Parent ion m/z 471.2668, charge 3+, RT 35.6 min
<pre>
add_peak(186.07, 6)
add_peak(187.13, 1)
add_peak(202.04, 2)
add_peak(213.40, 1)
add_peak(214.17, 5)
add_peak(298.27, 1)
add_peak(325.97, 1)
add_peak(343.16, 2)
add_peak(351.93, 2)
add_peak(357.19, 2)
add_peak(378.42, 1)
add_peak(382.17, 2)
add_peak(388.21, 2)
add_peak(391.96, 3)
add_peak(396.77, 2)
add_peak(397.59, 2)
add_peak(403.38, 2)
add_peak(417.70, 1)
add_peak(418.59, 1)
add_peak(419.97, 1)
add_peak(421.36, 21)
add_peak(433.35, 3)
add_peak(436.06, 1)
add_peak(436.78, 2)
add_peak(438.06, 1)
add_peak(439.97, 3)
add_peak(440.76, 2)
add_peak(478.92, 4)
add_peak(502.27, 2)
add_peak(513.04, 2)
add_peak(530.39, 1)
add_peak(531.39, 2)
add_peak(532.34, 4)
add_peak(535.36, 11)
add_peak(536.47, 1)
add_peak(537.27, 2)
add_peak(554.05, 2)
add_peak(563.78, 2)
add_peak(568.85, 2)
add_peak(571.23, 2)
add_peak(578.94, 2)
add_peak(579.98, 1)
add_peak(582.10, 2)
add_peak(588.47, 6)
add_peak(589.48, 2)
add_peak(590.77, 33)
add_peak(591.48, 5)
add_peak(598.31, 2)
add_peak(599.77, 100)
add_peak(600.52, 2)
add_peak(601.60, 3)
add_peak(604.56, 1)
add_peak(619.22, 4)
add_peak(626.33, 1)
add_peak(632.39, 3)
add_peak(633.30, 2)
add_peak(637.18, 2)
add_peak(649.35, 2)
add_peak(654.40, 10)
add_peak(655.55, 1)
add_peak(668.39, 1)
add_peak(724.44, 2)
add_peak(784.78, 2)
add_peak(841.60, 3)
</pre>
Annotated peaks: 343.16 y3 +APR; 598.31 y6 +VVG; 599.77 y14 2+; 535.36 b13 2+; 382.17 y4-H2O; 590.77 y14-H2O 2+ or y14-NH3 2+
Peptide call: LTGRGGGGGTVVGAPR
Confidence: uncertain, 55%

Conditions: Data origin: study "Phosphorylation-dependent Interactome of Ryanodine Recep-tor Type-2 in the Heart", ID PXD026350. The sample originates from Mus musculus. Recorded for this sample: material: heart ventricle lysate. The protease here was trypsin. Fragment spectra were generated by CID and measured on LTQ Orbitrap Discovery. Fragment m/z values are accurate only to about 0.5.